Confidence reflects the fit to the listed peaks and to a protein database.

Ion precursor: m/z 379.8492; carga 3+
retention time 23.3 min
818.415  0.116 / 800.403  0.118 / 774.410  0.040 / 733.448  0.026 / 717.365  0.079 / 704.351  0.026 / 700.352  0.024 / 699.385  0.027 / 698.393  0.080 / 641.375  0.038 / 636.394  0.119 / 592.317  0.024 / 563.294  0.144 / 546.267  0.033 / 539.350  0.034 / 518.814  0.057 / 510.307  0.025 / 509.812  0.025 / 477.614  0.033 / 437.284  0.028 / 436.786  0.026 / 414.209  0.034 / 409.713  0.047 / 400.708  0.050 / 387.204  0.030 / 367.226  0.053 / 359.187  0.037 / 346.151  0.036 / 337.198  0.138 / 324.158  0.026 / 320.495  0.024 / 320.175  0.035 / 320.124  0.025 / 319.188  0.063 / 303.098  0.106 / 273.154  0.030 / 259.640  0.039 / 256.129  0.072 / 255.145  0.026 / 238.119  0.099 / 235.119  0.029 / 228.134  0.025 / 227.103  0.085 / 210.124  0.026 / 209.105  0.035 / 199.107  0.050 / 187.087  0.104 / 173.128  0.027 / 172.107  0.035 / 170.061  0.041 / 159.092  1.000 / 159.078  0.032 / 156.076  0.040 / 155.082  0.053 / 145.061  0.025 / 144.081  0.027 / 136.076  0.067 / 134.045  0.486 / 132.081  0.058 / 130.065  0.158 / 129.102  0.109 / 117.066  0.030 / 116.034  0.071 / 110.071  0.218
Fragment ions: 134.045 (y1+ +D) | 320.124 (y2+ +W) | 337.198 (b3+ +KAH) | 563.294 (b5+ +PE) | 717.365 (b7+ +PG) | 359.187 (b7++) | 818.415 (b8+ +T) | 409.713 (b8++) | 116.034 (y1-H2O+) | 319.188 (b3-H2O+) | 320.175 (b3-NH3+) | 546.267 (b5-NH3+) | 800.403 (b8-H2O+) | 400.708 (b8-H2O++) | 155.082 (int(PG)) | 159.078 (int(GT)) | 199.107 (int(PE-CO)) | 209.105 (int(AH)) | 227.103 (int(PE)) | 235.119 (int(HP)) | 238.119 (int(PGT-H2O)) | 256.129 (int(PGT)) | 324.158 (int(PEP)) | 110.071 (imm(H)) | 159.092 (imm(W))
Proposed sequence: KAHPEPGTWD
Confidence: firm
Modifications: none
Chemical formula: C51H72N14O16
Theoretical neutral mass: 1136.5251 Da
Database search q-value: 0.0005
Protein: Sulfotransferase 1A3 (SULT1A3, P0DMM9)
Location: 147-156
Stretches of unproven order: K1-H3, P4-E5, P6-G7

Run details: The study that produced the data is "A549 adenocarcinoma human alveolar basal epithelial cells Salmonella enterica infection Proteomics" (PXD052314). The study's record names Escherichia coli and Homo sapiens. Recorded for this sample: strain: A549; material: cells. Undigested sample; no protease applied. MS/MS on Orbitrap Exploris 480, fragmentation by HCD.